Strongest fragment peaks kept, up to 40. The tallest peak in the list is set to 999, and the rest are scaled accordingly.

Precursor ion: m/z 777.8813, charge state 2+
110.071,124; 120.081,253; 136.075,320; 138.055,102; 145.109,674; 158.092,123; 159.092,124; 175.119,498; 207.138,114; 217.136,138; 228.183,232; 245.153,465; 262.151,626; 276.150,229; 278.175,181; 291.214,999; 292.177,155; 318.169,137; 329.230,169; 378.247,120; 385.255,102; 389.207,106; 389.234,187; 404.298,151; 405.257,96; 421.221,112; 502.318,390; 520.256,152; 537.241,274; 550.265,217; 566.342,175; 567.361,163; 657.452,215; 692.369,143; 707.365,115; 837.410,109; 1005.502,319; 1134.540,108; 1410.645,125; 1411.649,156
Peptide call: (itraq4)-FEEPAPLSYDSR, probability 0.99
Modified residues: an iTRAQ 4-plex tag on the N-terminus
Molecular formula: C67[13C]3H103N16[15N]O23
Theoretical neutral mass: 1553.7484 Da
Precursor mass error: -0.2 ppm
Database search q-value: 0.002
What each peak is:
120.081,F immonium
136.075,Y immonium
145.109,whole tag
158.092,y1-17
175.119,y1
262.151,y2
292.177,b1
421.221,b2
550.265,b3
837.410,y7
1005.502,y9
1134.540,y10

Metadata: Biological source: Mus musculus. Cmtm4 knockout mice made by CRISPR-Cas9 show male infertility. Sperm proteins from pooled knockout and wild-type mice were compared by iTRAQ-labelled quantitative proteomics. Sample conditions: material: sperm; itraq mix: Cmtm4 knockout and wild type. The proteins were cleaved with trypsin. The instrument was Q Exactive.